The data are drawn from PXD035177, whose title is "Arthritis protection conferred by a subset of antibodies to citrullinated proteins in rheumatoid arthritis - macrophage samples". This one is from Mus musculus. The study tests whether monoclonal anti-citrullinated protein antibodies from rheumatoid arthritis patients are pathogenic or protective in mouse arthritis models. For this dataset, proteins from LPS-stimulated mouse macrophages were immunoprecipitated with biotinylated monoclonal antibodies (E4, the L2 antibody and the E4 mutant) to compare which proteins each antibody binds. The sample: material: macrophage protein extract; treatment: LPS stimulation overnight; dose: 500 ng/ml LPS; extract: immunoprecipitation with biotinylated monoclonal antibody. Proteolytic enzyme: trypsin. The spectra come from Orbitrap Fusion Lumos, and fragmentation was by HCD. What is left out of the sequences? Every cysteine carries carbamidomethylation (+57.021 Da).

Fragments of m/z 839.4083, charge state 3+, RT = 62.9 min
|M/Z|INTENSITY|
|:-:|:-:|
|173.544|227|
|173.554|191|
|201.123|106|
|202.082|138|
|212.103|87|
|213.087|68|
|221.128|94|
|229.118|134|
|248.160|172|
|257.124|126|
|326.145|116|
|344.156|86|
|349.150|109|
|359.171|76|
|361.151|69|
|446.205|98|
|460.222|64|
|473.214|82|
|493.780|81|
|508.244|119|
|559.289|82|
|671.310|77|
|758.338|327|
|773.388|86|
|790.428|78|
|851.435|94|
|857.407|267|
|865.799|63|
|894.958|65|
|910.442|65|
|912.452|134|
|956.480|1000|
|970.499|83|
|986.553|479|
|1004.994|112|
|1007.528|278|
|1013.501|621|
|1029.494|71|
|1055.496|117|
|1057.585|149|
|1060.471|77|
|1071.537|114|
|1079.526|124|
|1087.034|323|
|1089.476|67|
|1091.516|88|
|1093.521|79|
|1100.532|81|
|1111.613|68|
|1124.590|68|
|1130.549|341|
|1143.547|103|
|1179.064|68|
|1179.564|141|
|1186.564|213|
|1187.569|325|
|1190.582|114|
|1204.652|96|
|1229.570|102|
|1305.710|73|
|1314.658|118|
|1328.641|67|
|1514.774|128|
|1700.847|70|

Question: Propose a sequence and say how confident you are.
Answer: AANSFNPNWSLKDTLVSYMETK
Reliability: firm, 99%

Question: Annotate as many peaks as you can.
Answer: y16^2 at 956.48; y17^2 at 1013.50; y19^2 at 1130.55; y6 at 758.34; y20^2 at 1187.57; y18^2 at 1087.03; y7 at 857.41; y10 at 1186.56; y2 at 248.16; y20-17^2 13C at 1179.56; internal NS at 202.08; y13 at 1514.77; b3 at 257.12; y4 at 508.24; y11 at 1314.66; b4-18 at 326.15; y9 at 1071.54; b18^2 at 1004.99; internal NSF at 349.15; internal SL at 201.12; internal SFNP at 446.21; internal NP at 212.10; b4 at 344.16; y8 at 970.50; b5-18 at 473.21; y5 at 671.31; internal FNP at 359.17; y14 at 1700.85; y20-17^2 at 1179.06; b10 at 1089.48

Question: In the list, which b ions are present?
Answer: b3, b4, b10 and b18.